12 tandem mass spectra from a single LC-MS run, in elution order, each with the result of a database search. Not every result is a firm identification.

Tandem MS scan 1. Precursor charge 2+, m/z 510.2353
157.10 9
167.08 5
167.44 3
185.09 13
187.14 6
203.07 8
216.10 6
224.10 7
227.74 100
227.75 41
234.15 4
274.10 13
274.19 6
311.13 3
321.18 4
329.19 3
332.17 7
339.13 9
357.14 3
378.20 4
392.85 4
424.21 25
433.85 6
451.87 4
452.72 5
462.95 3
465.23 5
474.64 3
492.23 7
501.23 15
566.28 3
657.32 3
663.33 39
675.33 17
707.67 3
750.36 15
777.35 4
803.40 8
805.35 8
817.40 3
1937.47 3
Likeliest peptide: DGPSPTSGSSK (99%)
Modifications: none
Chemical formula: C40H66N12O19
Error: -0.7 ppm
Annotation: y2 at 234.15, y3 at 321.18, y7²⁺ at 332.17, b4-H2O at 339.13, b4 at 357.14, y4 at 378.20, y9²⁺ at 424.21, y10²⁺ at 452.72, y5 at 465.23, precursor-H2O²⁺ at 501.23, y6 at 566.28, y7 at 663.33, y8 at 750.36

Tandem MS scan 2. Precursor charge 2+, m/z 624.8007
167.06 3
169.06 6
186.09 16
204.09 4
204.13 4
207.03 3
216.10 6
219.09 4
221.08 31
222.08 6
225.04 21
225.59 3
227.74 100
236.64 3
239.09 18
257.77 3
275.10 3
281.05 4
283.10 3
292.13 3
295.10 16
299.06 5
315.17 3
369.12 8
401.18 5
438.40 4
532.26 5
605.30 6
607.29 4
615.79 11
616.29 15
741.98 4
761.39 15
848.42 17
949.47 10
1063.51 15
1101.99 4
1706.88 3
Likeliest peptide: GQNTSGVNTGSAR (90%)
Modifications: none
Chemical formula: C47H81N19O21
Error: +1.1 ppm
Annotation: b2-NH3 at 169.06, b2 at 186.09, int GSA at 216.10, b3-NH3 at 283.10, int VNT at 315.17, b4 at 401.18, y11²⁺ at 532.26, y6 at 605.30, precursor-H2O²⁺ at 615.79, precursor-NH3²⁺ at 616.29, y8 at 761.39, y9 at 848.42, y10 at 949.47, y11 at 1063.51

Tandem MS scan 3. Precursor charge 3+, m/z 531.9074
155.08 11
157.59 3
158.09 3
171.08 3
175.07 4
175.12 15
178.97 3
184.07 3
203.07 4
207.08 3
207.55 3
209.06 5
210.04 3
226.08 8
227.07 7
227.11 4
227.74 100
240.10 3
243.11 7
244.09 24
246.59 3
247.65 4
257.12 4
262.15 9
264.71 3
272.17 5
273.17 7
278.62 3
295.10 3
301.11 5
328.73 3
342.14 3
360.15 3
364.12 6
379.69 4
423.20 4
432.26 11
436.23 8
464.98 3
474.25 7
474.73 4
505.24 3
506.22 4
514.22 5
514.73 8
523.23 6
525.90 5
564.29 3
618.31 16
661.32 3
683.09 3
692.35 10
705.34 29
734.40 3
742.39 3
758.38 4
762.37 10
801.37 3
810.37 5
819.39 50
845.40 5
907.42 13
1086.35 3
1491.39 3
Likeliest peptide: (pyro)-QDHC(cam)KPSPGVNESR (90%)
Modifications: cyclisation to pyroglutamate on the N-terminus and carbamidomethylation on C4
Chemical formula: C64H100N22O24S
Error: +0.1 ppm
Annotation: y1-NH3 at 158.09, y1 at 175.12, b2-H2O at 209.06, b2-NH3 at 210.04, b2 at 227.07, y2 at 262.15, b3 at 364.12, y7²⁺ at 379.69, y4 at 505.24, precursor-H2O³⁺ at 525.90, y7 at 758.38
Likely interfering peptide: DQGGSGEGLSR/2 at m/z 531.74, with b2 at 244.09, b3 at 301.11, y4 at 432.26, y8 at 762.37, y9 at 819.39

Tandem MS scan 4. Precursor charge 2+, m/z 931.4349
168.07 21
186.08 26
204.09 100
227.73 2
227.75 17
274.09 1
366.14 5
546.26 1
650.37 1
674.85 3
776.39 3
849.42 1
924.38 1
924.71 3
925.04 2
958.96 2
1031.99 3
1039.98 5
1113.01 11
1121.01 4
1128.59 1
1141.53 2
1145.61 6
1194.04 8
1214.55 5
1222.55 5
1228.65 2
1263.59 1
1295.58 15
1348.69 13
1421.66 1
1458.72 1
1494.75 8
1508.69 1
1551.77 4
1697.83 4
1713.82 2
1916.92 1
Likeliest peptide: AGGPASGTGSATSGGTVGEQGR (60%)
Annotation: y5 at 546.26, y14 at 1263.59, y16 at 1421.66, y17 at 1508.69

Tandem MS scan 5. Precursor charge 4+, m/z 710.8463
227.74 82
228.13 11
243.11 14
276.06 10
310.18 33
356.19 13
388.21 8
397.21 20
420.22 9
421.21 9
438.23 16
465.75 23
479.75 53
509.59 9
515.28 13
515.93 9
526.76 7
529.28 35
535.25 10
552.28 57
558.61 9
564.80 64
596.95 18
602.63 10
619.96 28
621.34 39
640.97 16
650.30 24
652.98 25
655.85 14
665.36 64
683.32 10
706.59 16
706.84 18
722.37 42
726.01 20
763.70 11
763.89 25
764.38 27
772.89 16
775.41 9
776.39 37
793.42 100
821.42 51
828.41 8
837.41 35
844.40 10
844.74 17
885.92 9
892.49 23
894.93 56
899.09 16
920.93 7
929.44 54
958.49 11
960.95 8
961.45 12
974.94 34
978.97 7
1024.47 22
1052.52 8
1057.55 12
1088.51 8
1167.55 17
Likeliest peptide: RPTIESHHVAISDTEDC(cam)VQLNQYK (99%)
Modifications: carbamidomethylation on C17
Chemical formula: C120H190N36O42S
Error: +0.1 ppm
Annotation: int VQ at 228.13, int NQ at 243.11, int DC(cam) at 276.06, y2 at 310.18, int QLN at 356.19, y6²⁺ at 397.21, y3-H2O at 420.22, y3-NH3 at 421.21, y3 at 438.23, b8²⁺ at 479.75, y8²⁺ at 526.76, b9²⁺ at 529.28, y4-NH3 at 535.25, y4 at 552.28, b15³⁺ at 558.61, b10²⁺ at 564.80, b16³⁺ at 596.95, b11²⁺ at 621.34, b17³⁺ at 650.30, b12-H2O²⁺ at 655.85, y5 at 665.36, b18³⁺ at 683.32, precursor-NH3⁴⁺ at 706.59, precursor-NH3⁴⁺ isotope at 706.84, b13²⁺ at 722.37, b19³⁺ at 726.01, b20³⁺ at 763.70, b14-H2O²⁺ at 763.89, b14-NH3²⁺ at 764.38, b14²⁺ at 772.89, y6-NH3 at 776.39, y6 at 793.42, b7 at 821.42, b15-H2O²⁺ at 828.41, b15²⁺ at 837.41, b22³⁺ at 844.40, b22³⁺ isotope at 844.74, b16-H2O²⁺ at 885.92, y7 at 892.49, b16²⁺ at 894.93, b8 at 958.49, b17²⁺ at 974.94, b18²⁺ at 1024.47, y8 at 1052.52, b9 at 1057.55, b19²⁺ at 1088.51, y9 at 1167.55

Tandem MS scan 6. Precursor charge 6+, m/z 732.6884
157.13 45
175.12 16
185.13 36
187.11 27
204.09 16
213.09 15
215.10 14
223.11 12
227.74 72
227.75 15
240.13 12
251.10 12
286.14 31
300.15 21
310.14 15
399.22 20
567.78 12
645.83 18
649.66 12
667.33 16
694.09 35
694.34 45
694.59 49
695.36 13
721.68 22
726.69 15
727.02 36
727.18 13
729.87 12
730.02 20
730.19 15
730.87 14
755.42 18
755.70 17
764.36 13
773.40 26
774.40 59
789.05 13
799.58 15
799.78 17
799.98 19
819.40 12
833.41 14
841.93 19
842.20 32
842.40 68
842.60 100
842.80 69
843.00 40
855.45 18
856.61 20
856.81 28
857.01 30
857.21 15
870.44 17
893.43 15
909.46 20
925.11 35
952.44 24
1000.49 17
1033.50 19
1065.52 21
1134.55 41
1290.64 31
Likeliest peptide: LADVMAQTHIENHSAPPDVTTYTSEHSIQVERPQGSTTSR (90%)
Modifications: none
Chemical formula: C184H292N56O67S
Error: -0.4 ppm
Annotation: a2 at 157.13, y1 at 175.12, b2 at 185.13, b3 at 300.15, b4 at 399.22, y18³⁺ at 667.33, y19³⁺ at 721.68, y14²⁺ at 773.40, y21³⁺ at 789.05, y8 at 833.41, y15²⁺ at 841.93, y25³⁺ at 925.11, y18²⁺ at 1000.49
Likely interfering peptide: ADVIITSGGVSMGEK/2 at m/z 732.37, with b3 at 286.14, y8 at 764.36, y10 at 952.44, y11 at 1065.52

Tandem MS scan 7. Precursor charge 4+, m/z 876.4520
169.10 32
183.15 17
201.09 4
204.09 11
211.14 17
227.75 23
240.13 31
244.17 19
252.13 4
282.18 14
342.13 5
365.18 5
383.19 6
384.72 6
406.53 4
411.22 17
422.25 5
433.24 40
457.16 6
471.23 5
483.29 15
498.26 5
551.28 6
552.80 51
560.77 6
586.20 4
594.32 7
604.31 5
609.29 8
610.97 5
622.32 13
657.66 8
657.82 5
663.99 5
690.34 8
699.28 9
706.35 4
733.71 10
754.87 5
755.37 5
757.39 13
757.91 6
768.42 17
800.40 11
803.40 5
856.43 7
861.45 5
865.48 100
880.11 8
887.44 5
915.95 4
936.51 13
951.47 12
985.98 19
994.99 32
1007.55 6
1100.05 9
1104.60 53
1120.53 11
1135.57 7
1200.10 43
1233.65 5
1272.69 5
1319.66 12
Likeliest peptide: LPEDDEPPARPPPPPPAGASPLAEPAAPPSTPAAPK (99%)
Modifications: none
Chemical formula: C158H244N40O50
Error: +0.3 ppm
Annotation: int PA at 169.10, a2 at 183.15, int AE at 201.09, b2 at 211.14, int PAA at 240.13, y2 at 244.17, int PLA at 282.18, int PED at 342.13, int PPST at 383.19, y8²⁺ at 384.72, int PLAE at 411.22, int PPAR at 422.25, y9²⁺ at 433.24, int PEDD at 457.16, y5 at 483.29, int PPSTPA at 551.28, y12²⁺ at 552.80, b10²⁺ at 560.77, int PEDDE at 586.20, b11²⁺ at 609.29, b12²⁺ at 657.82, b6 at 699.28, b13²⁺ at 706.35, b14²⁺ at 754.87, b14²⁺ isotope at 755.37, y16²⁺ at 757.91, y8 at 768.42, b15²⁺ at 803.40, y9 at 865.48, b17²⁺ at 887.44, b18²⁺ at 915.95, y10 at 936.51, b19²⁺ at 951.47, b20-H2O²⁺ at 985.98, b20²⁺ at 994.99, y11 at 1007.55, b22²⁺ at 1100.05, y12 at 1104.60, b10 at 1120.53, b23²⁺ at 1135.57, b24²⁺ at 1200.10, y13 at 1233.65, b27²⁺ at 1319.66

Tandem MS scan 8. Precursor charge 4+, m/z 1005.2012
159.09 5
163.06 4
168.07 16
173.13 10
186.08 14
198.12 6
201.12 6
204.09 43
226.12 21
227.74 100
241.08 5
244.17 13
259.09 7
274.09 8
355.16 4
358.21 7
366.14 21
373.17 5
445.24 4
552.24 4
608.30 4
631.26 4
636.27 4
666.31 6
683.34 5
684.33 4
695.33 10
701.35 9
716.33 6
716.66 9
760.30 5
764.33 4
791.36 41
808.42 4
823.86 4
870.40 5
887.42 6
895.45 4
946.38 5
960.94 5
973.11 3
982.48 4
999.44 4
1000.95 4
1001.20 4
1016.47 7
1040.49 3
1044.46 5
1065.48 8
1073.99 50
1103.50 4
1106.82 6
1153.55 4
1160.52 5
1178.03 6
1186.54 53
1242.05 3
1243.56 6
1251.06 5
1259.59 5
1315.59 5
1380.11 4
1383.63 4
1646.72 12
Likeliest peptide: SLNDGTLWESGVEEEPQPESGQHQTEGNSSLSYSNPK (99%)
Modifications: none
Chemical formula: C168H253N47O68
Error: -0.7 ppm
Annotation: W immonium at 159.09, a2 at 173.13, int PQ-CO at 198.12, b2 at 201.12, int PQ at 226.12, int EE-H2O at 241.08, y2 at 244.17, int EE at 259.09, int EPQ at 355.16, y3 at 358.21, int ESGV at 373.17, y4 at 445.24, y5 at 608.30, int PESGQH at 636.27, b7-H2O at 683.34, b7-NH3 at 684.33, y6 at 695.33, b7 at 701.35, y20³⁺ at 716.33, y20³⁺ isotope at 716.66, y22³⁺ at 791.36, y7 at 808.42, b8-NH3 at 870.40, b8 at 887.42, y8 at 895.45, y18²⁺ at 960.94, y9 at 982.48, b9-NH3 at 999.44, precursor-NH3⁴⁺ at 1000.95, precursor-NH3⁴⁺ isotope at 1001.20, b9 at 1016.47, y29³⁺ at 1044.46, y20-NH3²⁺ at 1065.48, y20²⁺ at 1073.99, b10 at 1103.50, y11 at 1153.55, b11 at 1160.52, y22-NH3²⁺ at 1178.03, y22²⁺ at 1186.54, y23-H2O²⁺ at 1242.05, y23²⁺ at 1251.06, b12 at 1259.59, y24²⁺ at 1315.59, y25²⁺ at 1380.11, y13 at 1383.63, b15 at 1646.72

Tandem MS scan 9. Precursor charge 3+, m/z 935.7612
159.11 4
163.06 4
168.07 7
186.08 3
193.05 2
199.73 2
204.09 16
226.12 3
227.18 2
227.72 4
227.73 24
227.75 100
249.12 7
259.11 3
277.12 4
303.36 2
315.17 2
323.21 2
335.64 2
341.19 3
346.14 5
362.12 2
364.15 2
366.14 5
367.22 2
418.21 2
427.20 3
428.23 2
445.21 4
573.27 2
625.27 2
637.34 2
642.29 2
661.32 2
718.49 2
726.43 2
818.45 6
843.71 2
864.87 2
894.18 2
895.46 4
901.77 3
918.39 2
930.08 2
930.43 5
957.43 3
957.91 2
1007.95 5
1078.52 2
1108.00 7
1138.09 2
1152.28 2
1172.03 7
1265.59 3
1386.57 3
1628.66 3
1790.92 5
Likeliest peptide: EFSVQSLTSVVNEEC(cam)FYETQSHGK (90%)
Modifications: carbamidomethylation on C15
Chemical formula: C121H181N31O44S
Error: +0.7 ppm
Annotation: a2 at 249.12, b2-H2O at 259.11, b2 at 277.12, int SVQ at 315.17, y3 at 341.19, b3-H2O at 346.14, b3 at 364.15, y4 at 428.23, b4-H2O at 445.21, b5-H2O at 573.27, precursor-NH3³⁺ at 930.08, y16²⁺ at 957.43, y17²⁺ at 1007.95, y19²⁺ at 1108.00, y20²⁺ at 1172.03, y13 at 1628.66

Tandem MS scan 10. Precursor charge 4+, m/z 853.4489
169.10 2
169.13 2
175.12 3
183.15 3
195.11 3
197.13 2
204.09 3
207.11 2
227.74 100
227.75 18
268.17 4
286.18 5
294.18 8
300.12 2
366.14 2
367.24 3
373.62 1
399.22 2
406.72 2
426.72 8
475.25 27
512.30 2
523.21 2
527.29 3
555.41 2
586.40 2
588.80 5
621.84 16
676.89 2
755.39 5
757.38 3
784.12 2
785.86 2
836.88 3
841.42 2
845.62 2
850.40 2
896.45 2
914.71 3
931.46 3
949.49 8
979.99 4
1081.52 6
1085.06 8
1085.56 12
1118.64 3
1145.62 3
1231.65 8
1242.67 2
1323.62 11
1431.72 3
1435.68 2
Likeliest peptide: LPSTEPPPQGRPEFWAPAPLPPVPPPMPPGTR (90%)
Modifications: none
Chemical formula: C160H240N40O41S
Error: +0.6 ppm
Annotation: y1 at 175.12, a2 at 183.15, y4-NH3²⁺ at 207.11, int PPV at 294.18, b4 at 399.22, y8²⁺ at 426.72, y9²⁺ at 475.25, y5 at 527.29, y12²⁺ at 621.84, y7 at 755.39, y9 at 949.49, b18²⁺ at 979.99, b20²⁺ at 1085.06, b20²⁺ isotope at 1085.56, y11 at 1145.62, b23²⁺ at 1231.65, y12 at 1242.67

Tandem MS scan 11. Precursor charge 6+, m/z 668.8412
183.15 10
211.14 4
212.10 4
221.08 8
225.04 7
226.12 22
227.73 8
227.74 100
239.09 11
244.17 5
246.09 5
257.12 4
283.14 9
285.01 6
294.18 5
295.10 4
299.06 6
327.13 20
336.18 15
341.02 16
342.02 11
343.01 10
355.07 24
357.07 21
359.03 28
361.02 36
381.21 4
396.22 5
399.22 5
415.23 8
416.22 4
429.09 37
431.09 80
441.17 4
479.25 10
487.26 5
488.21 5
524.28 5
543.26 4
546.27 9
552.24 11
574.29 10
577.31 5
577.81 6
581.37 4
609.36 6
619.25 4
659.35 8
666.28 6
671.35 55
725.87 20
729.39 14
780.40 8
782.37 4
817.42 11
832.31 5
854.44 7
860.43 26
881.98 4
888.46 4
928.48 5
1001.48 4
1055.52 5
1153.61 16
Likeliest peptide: KLPENFMPPVPITSPIMNPGGDPQPQGLQQQPSASGPR (90%)
Modifications: none
Chemical formula: C176H279N49O54S2
Error: +0.0 ppm
Annotation: int PGG at 212.10, int PQG at 283.14, int PPV at 294.18, int PGGD at 327.13, y7²⁺ at 336.18, int PQGL at 396.22, int PITS at 399.22, y4 at 416.22, b8²⁺ at 479.25, y5 at 487.26, int PENF at 488.21, int PQGLQ at 524.28, int PGGDPQ at 552.24, y6 at 574.29, b10²⁺ at 577.31, b10²⁺ isotope at 577.81, int PITSPI at 609.36, int PENFM at 619.25, y7 at 671.35, y14²⁺ at 725.87, b6 at 729.39, y8-NH3 at 782.37, b7 at 860.43, y20²⁺ at 1001.48, y10 at 1055.52, b10 at 1153.61
Likely interfering peptide: YFDSFGDLSSASAIMGNPK/3 at m/z 669.64, with y2 at 244.17, y4 at 415.23, y5 at 546.27, y6 at 659.35, y8 at 817.42, b7 at 832.31, y9 at 888.46

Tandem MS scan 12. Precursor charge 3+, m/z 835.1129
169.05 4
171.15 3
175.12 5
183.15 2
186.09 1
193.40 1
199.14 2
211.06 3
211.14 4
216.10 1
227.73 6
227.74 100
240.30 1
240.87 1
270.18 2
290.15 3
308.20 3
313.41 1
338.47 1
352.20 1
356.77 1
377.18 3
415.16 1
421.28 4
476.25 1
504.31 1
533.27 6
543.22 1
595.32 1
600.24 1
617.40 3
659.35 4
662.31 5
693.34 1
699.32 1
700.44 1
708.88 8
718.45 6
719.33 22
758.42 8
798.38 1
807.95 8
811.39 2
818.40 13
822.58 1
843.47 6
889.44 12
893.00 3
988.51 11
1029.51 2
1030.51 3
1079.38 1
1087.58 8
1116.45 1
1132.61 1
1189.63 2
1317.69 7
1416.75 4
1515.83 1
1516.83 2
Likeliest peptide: LPPLPVTPGMEGAGVVVAVGEGVSDR (98%)
Modifications: none
Chemical formula: C110H183N29O35S
Error: +0.7 ppm
Annotation: int VV-CO at 171.15, y1 at 175.12, a2 at 183.15, int GAG at 186.09, int VV at 199.14, b2 at 211.14, int VVA at 270.18, y2 at 290.15, b3 at 308.20, y3 at 377.18, int PGME at 415.16, b4 at 421.28, y4 at 476.25, int PPLPV at 504.31, y5 at 533.27, int PGMEGA at 543.22, b6 at 617.40, y6 at 662.31, b7-H2O at 700.44, b7 at 718.45, y7 at 719.33, y8 at 818.40, y9 at 889.44, y10 at 988.51, y11 at 1087.58, b11 at 1132.61, b12 at 1189.63, b14 at 1317.69, b15 at 1416.75, b16 at 1515.83, b16 isotope at 1516.83

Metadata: The proteins had been digested by trypsin. Fragmented using HCD.